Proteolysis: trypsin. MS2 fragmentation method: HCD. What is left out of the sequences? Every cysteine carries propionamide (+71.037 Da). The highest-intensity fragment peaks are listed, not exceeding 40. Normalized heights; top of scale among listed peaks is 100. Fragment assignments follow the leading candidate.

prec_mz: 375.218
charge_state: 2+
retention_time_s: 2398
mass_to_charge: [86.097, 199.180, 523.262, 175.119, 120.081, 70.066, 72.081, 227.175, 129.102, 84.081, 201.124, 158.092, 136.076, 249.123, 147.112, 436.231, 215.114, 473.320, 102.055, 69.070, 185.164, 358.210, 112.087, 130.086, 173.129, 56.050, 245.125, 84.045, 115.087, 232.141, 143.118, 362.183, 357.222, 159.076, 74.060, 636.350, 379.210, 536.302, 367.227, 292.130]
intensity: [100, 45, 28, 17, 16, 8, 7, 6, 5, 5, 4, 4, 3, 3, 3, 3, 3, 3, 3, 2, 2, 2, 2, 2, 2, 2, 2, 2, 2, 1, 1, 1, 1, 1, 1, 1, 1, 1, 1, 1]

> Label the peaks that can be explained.
| m/z | ion |
|---|---|
| 175.119 | y1 +R |
| 232.141 | y2 +G |
| 379.210 | y3 +F |
| 436.231 | y4 +G |
| 523.262 | y5 +S |
| 636.350 | y6 +I |
| 227.175 | b2 +LI |
| 158.092 | y1-17 |
| 215.114 | y2-17 |
| 362.183 | y3-17 |
| 199.180 | a2 |
| 173.129 | int(IS-28) |
| 201.124 | int(IS) |
| 292.130 | int(SGF) |
| 86.097 | imm(L/I) |
| 112.087 | imm(R-17) |
| 120.081 | imm(F) |

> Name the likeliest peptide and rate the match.
LISGFGR
Est. probability: 99%

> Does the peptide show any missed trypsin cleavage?
Zero missed sites.